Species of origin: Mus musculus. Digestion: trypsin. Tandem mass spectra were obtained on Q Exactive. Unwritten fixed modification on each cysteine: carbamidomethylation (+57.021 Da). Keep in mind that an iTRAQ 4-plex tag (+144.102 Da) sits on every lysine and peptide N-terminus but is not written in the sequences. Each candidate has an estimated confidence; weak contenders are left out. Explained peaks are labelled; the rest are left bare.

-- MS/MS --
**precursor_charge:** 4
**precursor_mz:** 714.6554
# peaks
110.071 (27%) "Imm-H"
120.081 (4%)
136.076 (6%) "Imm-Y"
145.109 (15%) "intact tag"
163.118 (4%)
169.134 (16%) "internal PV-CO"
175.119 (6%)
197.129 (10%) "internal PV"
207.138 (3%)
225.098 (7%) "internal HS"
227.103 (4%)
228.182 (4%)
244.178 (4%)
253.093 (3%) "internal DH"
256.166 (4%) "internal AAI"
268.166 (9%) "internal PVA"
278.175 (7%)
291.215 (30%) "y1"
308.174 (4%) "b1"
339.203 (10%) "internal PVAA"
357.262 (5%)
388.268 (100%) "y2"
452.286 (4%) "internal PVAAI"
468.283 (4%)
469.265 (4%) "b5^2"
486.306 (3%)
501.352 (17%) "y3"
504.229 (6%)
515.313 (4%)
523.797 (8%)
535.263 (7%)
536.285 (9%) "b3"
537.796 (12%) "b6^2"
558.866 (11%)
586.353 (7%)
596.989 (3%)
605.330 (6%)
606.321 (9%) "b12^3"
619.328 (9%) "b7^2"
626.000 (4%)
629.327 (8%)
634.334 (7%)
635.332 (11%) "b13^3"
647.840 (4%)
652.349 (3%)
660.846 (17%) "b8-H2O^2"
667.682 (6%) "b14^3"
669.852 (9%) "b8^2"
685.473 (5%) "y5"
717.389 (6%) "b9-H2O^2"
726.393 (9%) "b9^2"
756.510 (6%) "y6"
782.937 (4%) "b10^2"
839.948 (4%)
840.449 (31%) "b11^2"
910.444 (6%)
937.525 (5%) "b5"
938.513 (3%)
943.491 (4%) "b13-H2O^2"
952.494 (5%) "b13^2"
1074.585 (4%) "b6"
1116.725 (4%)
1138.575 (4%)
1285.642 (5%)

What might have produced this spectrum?
YLDKEHYTLIDHSPVAAILPK (near certain)

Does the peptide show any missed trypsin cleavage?
Missed sites: 1, after K4.